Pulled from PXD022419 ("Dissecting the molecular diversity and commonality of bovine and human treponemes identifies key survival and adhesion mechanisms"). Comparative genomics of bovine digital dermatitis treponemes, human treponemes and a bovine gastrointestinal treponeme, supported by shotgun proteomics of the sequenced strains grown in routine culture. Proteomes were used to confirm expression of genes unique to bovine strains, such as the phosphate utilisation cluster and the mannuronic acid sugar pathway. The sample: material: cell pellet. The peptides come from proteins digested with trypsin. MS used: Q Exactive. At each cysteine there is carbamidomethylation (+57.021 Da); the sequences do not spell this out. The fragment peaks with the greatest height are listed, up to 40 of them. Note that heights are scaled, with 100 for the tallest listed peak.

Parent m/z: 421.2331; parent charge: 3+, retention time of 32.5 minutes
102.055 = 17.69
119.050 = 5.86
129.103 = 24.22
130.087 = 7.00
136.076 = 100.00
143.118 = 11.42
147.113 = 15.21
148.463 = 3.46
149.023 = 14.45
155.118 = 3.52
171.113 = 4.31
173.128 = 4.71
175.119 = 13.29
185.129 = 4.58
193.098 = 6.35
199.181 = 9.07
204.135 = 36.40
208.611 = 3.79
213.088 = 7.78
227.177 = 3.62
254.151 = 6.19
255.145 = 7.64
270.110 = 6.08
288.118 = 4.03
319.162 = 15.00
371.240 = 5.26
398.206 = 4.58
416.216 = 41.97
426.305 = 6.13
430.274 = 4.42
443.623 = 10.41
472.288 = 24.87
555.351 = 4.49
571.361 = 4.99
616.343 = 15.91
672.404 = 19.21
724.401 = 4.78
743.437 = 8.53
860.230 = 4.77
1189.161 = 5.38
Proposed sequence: KLLAEAGYPDGK, 99%
Chemical formula: C57H92N14O18
Intensity explained: 61%
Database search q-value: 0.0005
Protein match: Solute-binding protein family 5 domain-containing protein (HMPREF9195_01266, A0AA87NS15)
Residues: 361-372
Precursor neutral mass: 1260.677 Da
What each peak is:
ion	m/z
imm E	102.055
y1-H2O	129.103
y1-NH3	130.087
imm Y	136.076
y1	147.113
int LA	185.129
int LL-CO	199.181
y2	204.135
y4++	208.611
int PD	213.088
int LL	227.177
int PDG	270.110
y3	319.162
y4-H2O	398.206
y4	416.216
b4	426.305
b5	555.351